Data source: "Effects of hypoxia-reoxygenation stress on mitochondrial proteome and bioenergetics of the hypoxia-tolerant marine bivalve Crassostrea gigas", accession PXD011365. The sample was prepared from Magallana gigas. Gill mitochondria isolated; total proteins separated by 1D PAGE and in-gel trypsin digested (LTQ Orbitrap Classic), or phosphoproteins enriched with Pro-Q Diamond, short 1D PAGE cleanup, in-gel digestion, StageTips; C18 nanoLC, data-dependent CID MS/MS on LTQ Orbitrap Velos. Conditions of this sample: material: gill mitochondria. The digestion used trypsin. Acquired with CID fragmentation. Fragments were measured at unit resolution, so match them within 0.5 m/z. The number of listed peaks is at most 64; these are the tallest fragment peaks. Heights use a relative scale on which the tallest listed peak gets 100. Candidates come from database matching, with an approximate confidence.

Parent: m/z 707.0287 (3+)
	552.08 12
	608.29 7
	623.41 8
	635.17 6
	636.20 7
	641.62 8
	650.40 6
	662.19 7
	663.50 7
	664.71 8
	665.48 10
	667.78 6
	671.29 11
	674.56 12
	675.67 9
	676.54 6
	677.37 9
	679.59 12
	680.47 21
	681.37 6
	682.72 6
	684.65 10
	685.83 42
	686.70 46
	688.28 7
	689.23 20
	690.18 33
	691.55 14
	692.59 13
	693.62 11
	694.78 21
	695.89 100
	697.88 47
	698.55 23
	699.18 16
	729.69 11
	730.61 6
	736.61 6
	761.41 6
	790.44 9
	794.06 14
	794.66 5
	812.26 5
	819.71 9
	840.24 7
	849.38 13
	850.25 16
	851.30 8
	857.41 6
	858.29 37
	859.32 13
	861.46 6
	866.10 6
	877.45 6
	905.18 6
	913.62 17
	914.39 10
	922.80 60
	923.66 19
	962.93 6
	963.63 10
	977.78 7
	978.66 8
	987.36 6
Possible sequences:
- M(ox)QEQEELINTLKQELEK, probability 0.99
PTMs: oxidation on M1
Share of listed intensity explained: 18%
Bond coverage: 5 of 16
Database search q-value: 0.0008
Stretches of unproven order: M1-E3, E6-I8, N9-E14, L15-K17
Labelled peaks:
552.08: y9^2+
729.69: y12^2+
794.06: y13^2+
858.29: y14^2+
662.19: b5
866.10: b14^2+
913.62: b15-H2O^2+ or y15-H2O^2+
922.80: y15^2+ or b15^2+